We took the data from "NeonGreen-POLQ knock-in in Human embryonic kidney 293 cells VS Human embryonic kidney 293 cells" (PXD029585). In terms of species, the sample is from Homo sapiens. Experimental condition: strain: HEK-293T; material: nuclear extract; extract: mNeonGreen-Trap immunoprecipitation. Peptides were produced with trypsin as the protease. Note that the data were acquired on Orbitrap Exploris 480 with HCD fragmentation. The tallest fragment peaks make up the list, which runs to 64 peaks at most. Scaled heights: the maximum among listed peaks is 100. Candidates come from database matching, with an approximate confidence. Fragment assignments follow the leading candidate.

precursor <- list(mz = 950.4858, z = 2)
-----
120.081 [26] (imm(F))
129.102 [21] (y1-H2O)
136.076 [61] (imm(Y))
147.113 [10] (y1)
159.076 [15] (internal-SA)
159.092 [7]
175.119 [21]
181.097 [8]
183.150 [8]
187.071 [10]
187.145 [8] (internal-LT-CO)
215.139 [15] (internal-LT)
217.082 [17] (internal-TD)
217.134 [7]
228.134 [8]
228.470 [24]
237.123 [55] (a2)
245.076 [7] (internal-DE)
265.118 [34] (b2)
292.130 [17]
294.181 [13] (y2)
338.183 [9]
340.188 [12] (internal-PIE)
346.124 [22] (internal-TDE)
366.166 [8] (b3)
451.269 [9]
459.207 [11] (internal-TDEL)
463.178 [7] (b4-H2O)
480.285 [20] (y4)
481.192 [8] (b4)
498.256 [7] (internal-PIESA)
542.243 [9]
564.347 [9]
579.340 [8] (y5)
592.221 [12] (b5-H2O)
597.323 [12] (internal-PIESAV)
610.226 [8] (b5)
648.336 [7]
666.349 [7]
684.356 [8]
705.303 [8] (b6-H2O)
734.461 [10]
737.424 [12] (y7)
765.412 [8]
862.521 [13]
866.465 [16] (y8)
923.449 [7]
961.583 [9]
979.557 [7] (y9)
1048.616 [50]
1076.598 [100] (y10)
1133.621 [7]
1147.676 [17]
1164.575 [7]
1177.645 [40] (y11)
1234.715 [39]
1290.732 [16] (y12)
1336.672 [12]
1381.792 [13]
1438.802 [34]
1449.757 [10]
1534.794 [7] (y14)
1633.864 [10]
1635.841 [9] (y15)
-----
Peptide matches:
- TYTDELTPIESAVSVFK (prob. 0.99)
Calculated mass: 1898.9513 Da; Mass error: +3.0 ppm; Matched intensity: 60%; Cleavages seen: 13 of 16; Order not shown by the fragments: T1-Y2, S11-A12, S14-V15